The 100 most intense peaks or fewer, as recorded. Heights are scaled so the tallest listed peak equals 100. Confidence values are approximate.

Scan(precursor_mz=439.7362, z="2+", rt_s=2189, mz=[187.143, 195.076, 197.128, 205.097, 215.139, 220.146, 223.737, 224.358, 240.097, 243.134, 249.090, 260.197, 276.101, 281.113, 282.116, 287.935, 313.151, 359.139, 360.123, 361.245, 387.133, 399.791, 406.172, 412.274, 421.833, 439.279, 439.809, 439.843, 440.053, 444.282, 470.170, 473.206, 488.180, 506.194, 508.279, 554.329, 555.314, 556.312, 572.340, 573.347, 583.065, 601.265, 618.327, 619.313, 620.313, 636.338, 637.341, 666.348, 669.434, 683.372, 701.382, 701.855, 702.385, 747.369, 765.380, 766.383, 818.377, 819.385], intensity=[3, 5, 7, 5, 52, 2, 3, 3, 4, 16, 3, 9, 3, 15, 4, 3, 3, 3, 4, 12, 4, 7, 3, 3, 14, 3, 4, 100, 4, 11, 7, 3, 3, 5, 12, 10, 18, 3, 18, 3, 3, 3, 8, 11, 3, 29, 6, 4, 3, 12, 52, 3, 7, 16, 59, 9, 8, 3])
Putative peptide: IEQM[Oxidation]TLK (confidence 0.99)
PTMs: oxidation on M4; Calculated mass: 877.4579 Da; Protein: Large ribosomal subunit protein bL9 (rplI, Q8KAM4); Residues: 72-78; Organism: Chlorobaculum tepidum; Residues whose order the peaks leave open: L6-K7
Peaks accounted for: 215.139 -> a2, 243.134 -> b2, 249.090 -> int(M[Oxidation]T), 260.197 -> y2, 276.101 -> int(QM[Oxidation]), 361.245 -> y3, 444.282 -> y4-CH4SO, 506.194 -> int(EQM[Oxidation]T), 508.279 -> y4, 572.340 -> y5-CH4SO, 573.347 -> y5-CH4SO isotope, 601.265 -> b5-H2O, 618.327 -> y5-H2O, 619.313 -> y5-NH3, 620.313 -> y5-NH3 isotope, 636.338 -> y5, 637.341 -> y5 isotope, 701.382 -> y6-CH4SO, 702.385 -> y6-CH4SO isotope, 747.369 -> y6-H2O, 765.380 -> y6, 766.383 -> y6 isotope

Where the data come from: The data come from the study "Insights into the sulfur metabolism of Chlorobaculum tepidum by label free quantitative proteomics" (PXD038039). Species of origin: Chlorobaculum tepidum TLS. Experimental condition: material: whole cell lysate; time: 40 hours post incubation. Cleavage enzyme: trypsin. Fragmented using HCD.